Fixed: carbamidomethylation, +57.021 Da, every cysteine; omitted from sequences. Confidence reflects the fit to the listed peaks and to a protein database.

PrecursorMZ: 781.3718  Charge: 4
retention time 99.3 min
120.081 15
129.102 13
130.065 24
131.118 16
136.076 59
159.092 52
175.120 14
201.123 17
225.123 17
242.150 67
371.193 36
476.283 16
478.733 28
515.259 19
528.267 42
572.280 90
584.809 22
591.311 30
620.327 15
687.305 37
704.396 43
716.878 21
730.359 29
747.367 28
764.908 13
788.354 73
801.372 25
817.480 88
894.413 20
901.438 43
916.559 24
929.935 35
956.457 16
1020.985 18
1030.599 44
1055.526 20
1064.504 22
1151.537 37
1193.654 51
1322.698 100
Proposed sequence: LLHHNDPEVLADSCWAISYLTDGPNER - firm
PTMs: only the fixed ones
Formula: C136H204N38O45S
Theoretical neutral mass: 3121.4563 Da
Error: +0.6 ppm
Matched intensity: 53%
Cleavages seen: 16 of 26
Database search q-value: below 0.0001
From protein: Importin subunit alpha-1 (Kpna2, P52293)
Protein positions: 259-285
Measured neutral mass: 3121.458 Da
Matched peaks: 175.12 y1, 515.26 y4, 572.28 y5, 687.31 y6, 788.35 y7, 901.44 y8, 1064.50 y9, 1151.54 y10, 730.36 b6, 956.46 b8, 478.73 b8^2+, 1055.53 b9, 528.27 b9^2+, 584.81 b10^2+, 620.33 b11^2+, 801.37 b14^2+, 894.41 b15^2+, 929.94 b16^2+, 1020.99 b18-18^2+, 201.12 internal IS, 136.08 immonium Y, 159.09 immonium W

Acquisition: The material is from Mus musculus. Digestion: trypsin. The instrument was Q Exactive HF-X, and the fragmentation method was HCD.